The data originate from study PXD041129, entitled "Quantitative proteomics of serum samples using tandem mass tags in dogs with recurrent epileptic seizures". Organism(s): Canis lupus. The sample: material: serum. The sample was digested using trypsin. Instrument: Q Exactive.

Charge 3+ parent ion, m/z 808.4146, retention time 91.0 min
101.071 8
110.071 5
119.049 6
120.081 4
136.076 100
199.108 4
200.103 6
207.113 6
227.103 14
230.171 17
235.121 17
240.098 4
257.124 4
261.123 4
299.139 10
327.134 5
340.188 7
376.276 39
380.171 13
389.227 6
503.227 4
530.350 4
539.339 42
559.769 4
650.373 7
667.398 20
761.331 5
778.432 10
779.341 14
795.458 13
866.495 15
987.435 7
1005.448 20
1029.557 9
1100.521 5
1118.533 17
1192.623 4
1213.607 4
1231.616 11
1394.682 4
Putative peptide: HPYFYAPELLYYAQQYK[+229.1629]
P(correct): 0.99
Modified residues: a TMT 6/10/11-plex tag on K17; Chemical formula: C117[13C]4H164N23[15N]O29; Calculated mass: 2422.2201 Da; Error: +0.8 ppm; Share of listed intensity explained: 91%; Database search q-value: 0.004; Protein: Albumin (ALB, P49822); Position in protein: 170-186; Species: Canis lupus; Neutral mass: 2422.222 Da; Order taken from the database: H1-P2, Y3-E8
Peak assignments: [(376.276, "y1"), (539.339, "y2"), (667.398, "y3"), (795.458, "y4"), (866.495, "y5"), (1029.557, "y6"), (1192.623, "y7"), (235.121, "b2"), (1005.448, "b8"), (503.227, "b8²⁺"), (1118.533, "b9"), (559.769, "b9²⁺"), (1231.616, "b10"), (1394.682, "b11"), (650.373, "y3-NH3"), (778.432, "y4-NH3"), (380.171, "b3-H2O"), (987.435, "b8-H2O"), (1100.521, "b9-H2O"), (1213.607, "b10-H2O"), (199.108, "PE-CO internal"), (200.103, "AQ internal"), (227.103, "PE internal"), (257.124, "QQ internal"), (261.123, "PY internal"), (299.139, "YY-CO internal"), (327.134, "YY internal"), (340.188, "PEL internal"), (101.071, "imm Q"), (110.071, "imm H"), (120.081, "imm F"), (136.076, "imm Y"), (230.171, "whole tag")]